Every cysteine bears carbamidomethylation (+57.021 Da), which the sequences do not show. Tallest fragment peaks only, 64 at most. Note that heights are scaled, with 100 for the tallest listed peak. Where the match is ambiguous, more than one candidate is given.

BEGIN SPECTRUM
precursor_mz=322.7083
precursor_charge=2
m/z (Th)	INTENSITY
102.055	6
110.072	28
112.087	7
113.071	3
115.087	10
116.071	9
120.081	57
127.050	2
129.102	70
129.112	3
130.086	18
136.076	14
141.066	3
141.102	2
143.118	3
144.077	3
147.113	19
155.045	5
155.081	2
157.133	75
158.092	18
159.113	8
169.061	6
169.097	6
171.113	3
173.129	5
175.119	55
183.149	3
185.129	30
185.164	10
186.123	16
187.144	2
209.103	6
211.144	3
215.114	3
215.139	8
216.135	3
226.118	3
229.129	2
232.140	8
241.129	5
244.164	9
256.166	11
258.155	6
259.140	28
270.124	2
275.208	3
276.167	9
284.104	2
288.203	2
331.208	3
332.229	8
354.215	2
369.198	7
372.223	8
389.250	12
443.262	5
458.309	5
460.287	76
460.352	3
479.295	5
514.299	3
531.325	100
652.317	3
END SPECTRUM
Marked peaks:
y1	147.11
y5	460.29
y6	531.33
b2	185.13
y1-H2O	129.10
y1-NH3	130.09
y5-NH3	443.26
y6-NH3	514.30
a2	157.13
Leading candidate: IAGGKAK (70%)

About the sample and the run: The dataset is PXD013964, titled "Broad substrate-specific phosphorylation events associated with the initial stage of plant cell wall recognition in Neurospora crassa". The specimen is from Neurospora crassa. Sample conditions: strain: FGSC 2489; genotype: wild type; medium: Vogel's salts, pre-grown on 2% sucrose; treatment: glucomannodextrins; dose: 2 mM; time: 2 minute. Cleavage enzyme: trypsin. Which instrument? Q Exactive.